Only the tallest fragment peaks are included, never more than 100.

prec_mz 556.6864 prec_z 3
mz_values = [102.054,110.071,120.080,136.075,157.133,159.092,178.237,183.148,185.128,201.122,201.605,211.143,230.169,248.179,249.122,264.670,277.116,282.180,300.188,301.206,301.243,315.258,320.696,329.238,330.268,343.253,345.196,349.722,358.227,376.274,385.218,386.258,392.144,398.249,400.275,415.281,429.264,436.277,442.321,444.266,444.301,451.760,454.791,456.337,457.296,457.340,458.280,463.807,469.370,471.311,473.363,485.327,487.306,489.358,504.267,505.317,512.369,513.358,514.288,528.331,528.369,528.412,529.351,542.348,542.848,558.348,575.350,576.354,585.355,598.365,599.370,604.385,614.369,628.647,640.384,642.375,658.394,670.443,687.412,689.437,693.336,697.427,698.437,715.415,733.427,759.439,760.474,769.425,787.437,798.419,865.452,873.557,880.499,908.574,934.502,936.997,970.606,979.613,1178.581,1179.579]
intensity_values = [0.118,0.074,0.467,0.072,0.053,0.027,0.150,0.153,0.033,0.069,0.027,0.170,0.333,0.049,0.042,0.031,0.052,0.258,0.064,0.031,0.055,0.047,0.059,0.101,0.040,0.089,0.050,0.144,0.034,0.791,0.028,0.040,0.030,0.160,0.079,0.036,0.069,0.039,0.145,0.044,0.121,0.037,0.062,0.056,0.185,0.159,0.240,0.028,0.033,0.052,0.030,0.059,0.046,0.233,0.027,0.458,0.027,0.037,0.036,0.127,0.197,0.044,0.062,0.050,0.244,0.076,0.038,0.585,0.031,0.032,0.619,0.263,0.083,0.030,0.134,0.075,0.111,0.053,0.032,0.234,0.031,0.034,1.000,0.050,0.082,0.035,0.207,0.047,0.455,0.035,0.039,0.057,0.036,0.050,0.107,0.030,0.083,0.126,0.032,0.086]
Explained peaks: 102.054: Imm-E; 230.169: cleaved tag; 282.180: int(PLA); 358.227: b1+; 376.274: y1+; 429.264: b2+; 487.306: y2-H2O+; 505.317: y2+; 528.331: b3+; 558.348: y3-H2O+; 576.354: y3+; 599.370: b4+; 670.443: a5+; 689.437: y4+; 698.437: b5+; 760.474: y5+; 873.557: y6+; 908.574: b7+; 970.606: y7+; 979.613: b8+
Possible identities:
- (tmt)-QAVAVPLALAEK(tmt) 0.99
Precursor mass error: -0.8 ppm
Intensity explained: 44%
Cleavages seen: 11 of 11
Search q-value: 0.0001
Species: Felis catus
Probably mixed in: (tmt)-VEVTEFEDIK(tmt)/3 at m/z 556.32, with 458.280: b2+; 489.358: y2+; 604.385: y3+; 658.394: b4+; 733.427: y4+; 787.437: b5+; 880.499: y5+; 934.502: b6+; 1178.581: b8+

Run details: The sample was prepared from Felis catus. Sample conditions: material: kidney cortex. Digestion enzyme: trypsin. Acquired on Orbitrap Fusion Lumos.